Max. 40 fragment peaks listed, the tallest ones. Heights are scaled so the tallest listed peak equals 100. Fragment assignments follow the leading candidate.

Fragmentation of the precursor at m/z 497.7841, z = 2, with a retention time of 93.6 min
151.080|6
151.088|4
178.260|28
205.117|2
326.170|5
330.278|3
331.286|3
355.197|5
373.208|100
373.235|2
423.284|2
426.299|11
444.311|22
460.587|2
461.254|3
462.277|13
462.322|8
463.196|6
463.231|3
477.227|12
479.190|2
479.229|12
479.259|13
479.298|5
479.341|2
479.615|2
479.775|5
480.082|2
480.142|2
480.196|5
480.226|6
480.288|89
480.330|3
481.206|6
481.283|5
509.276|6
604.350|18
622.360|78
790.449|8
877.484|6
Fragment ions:
ion	m/z
y4	373.208
b5	622.360
b5-H2O	604.350
b7	790.449
b8	877.484
b4	509.276
a4	481.283
y4-H2O	355.197
y2	205.117
Candidate sequences:
#1 FTIFLPASV - 99%
Mods: none
Elemental formula: C50H75N9O12
Monoisotopic mass: 993.5535 Da
Precursor mass error: +0.1 ppm
Share of listed intensity explained: 44%
From protein: Jerky protein homolog (JRK, O75564)
Protein positions: 316-324
Taxon: Homo sapiens
Observed mass: 993.554 Da
Order not shown by the fragments: F1-F4, P6-A7

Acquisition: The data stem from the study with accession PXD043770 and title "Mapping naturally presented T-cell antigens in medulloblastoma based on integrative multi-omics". Taxon: Homo sapiens. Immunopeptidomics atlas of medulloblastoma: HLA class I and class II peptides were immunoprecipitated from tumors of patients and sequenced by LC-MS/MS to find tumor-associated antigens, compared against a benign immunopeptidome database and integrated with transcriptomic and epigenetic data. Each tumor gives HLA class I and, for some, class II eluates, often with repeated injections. Experimental condition: material: brain tumor tissue; clinical group: medulloblastoma; extract: HLA class I immunoprecipitation (W6/32). No protease was added before measurement. For these measurements the instrument was Orbitrap Fusion Lumos and fragmentation was done by CID.